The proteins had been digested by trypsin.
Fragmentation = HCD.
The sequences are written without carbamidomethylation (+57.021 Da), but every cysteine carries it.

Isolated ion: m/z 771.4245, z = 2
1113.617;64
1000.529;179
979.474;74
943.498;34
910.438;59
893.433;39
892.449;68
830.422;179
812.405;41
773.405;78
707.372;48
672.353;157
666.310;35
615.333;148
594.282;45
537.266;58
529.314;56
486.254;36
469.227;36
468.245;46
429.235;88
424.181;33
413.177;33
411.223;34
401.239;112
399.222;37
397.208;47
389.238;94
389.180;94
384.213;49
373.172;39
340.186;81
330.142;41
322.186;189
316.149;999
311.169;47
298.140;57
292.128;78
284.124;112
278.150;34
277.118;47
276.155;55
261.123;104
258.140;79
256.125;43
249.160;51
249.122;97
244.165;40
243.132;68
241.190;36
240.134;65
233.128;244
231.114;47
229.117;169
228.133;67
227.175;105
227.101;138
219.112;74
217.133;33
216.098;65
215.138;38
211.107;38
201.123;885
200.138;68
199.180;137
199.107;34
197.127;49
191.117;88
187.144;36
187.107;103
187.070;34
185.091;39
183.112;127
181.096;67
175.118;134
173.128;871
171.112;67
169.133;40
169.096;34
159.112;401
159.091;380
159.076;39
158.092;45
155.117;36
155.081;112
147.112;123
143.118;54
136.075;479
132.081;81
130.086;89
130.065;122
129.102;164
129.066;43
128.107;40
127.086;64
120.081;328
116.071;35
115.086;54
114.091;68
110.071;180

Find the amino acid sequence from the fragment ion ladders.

Precursor m/z 771.4245 at 2+ works out to 1540.834 Da neutral mass.

y ladder as read from the C-terminus, with water plus a proton (19.018) as the base:
y1 147.112: +128.094 = K
y2 276.155: +129.043 = E
y3 389.238: +113.083 = L/I
y5 615.333: +226.095 = a gap consistent with E + P
y6 672.353: +57.020 = G
y7 773.405: +101.052 = T
y8 830.422: +57.017 = G
y9 943.498: +113.076 = L/I
y10 1000.529: +57.031 = G
y11 1113.617: +113.088 = L/I
The last y ion falls 428.22 short of MH+, which corresponds to residues not identified by this step

b series | from N-terminus | start H+ (1.007):
b2 201.123: +200.116 = a gap consistent with L/I + S, or T + V
b3 316.149: +115.026 = D
b4 429.235: +113.086 = L/I

What the steps support is <gap 200.116>DLLGLGTG<gap 226.095>LEK; they leave the rest open. Each L may be isoleucine.

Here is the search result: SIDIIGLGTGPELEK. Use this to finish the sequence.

SI weighs 200.116, for the gap of 200.116.
PE weighs 226.095, for the gap of 226.095.
Total: 1540.835 Da calculated, 1540.834 Da from the precursor.

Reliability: 99%
Fragment ions:
| m/z | ion |
|---|---|
| 316.149 | b3 |
| 201.123 | b2 |
| 173.128 | a2 |
| 830.422 | y8 |
| 1000.529 | y10 |
| 129.102 | y1-H2O |
| 672.353 | y6 |
| 615.333 | y5 |
| 183.112 | b2-H2O |
| 147.112 | y1 |
| 284.124 | int GPE |
| 401.239 | a4 |
| 389.238 | y3 |
| 130.086 | y1-NH3 |
| 429.235 | b4 |
| 340.186 | int PEL |
| 773.405 | y7 |
| 228.133 | int GLG |
| 216.098 | int GTG |
| 1113.617 | y11 |
| 298.140 | b3-H2O |
| 276.155 | y2 |
| 397.208 | int GPEL |
| 812.405 | y8-H2O |
| 399.222 | int DIIG |
| 469.227 | int PELE |
| 411.223 | b4-H2O |
| 943.498 | y9 |